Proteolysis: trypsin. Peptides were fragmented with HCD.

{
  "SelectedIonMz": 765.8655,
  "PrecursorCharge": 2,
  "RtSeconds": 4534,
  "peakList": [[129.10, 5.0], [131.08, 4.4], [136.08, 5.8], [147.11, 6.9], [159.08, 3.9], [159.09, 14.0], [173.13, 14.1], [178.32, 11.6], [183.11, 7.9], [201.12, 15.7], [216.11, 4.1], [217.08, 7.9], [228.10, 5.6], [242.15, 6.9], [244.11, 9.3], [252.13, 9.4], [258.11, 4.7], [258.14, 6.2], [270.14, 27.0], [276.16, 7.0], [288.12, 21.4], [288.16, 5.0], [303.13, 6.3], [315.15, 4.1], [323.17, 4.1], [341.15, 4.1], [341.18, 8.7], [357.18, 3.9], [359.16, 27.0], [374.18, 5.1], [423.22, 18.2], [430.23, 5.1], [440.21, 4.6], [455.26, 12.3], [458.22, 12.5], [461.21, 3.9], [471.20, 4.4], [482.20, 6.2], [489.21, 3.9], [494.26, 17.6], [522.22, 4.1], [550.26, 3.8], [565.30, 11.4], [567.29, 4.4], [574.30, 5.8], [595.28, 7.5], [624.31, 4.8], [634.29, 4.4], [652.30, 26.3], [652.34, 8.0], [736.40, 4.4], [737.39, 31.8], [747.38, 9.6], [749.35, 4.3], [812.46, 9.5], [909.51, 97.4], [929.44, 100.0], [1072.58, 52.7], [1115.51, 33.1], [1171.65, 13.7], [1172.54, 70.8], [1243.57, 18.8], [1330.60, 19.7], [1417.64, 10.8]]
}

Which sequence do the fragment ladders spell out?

Precursor neutral mass is 1529.716 Da (m/z 765.8655, charge state 2+).

Starting from water plus a proton (19.018), the y series reads from the C-terminus:
y1 147.11: +128.09 = K
y2 276.16: +129.05 = E
y3 423.22: +147.06 = F
y4 494.26: +71.04 = A
y5 565.30: +71.04 = A
y6 652.34: +87.04 = S
y8 929.44: +277.10 = a mass that would fit N + Y
y9 1115.51: +186.07 = W
y10 1172.54: +57.03 = G
y11 1243.57: +71.03 = A
y12 1330.60: +87.03 = S
y13 1417.64: +87.04 = S
The whole peptide (MH+) lies 113.08 above the last y ion, matching L/I

In the b series, reading runs from the N-terminus and begins at a proton (1.007):
b2 201.12: +200.11 = a mass that would fit L/I + S, or T + V
b3 288.16: +87.04 = S

The steps fix LSSAGW[gap 277.10]SAAFEK, where a mass stands for residues that they leave open. Read L as L or I.

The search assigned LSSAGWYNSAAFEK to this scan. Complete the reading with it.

277.10 = YN (calculated 277.106)
Calculated mass 1529.715 Da; observed 1529.716 Da.

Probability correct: 99%
Peak labels: 929.44 y8, 1172.54 y10, 1115.51 y9, 270.14 b3-H2O, 1330.60 y12, 1243.57 y11, 423.22 y3, 494.26 y4, 201.12 b2, 173.13 a2, 159.09 imm W, 565.30 y5, 1417.64 y13, 244.11 internal GW, 341.18 b4-H2O, 652.34 y6, 183.11 b2-H2O, 276.16 y2, 147.11 y1, 303.13 internal SSAG, 258.14 y2-H2O, 136.08 imm Y, 288.16 b3, 129.10 y1-H2O, 131.08 internal SA-CO, 749.35 y7-NH3, 216.11 internal GW-CO, 315.15 internal AGW, 159.08 internal SA
Another precursor seems to contribute: TDAAVYPPQAVLER, 2+, precursor 765.40. Ions: 217.08 b2, 288.12 b3, 359.16 b4, 458.22 b5, 812.46 y7, 909.51 y8, 1072.58 y9, 1171.65 y10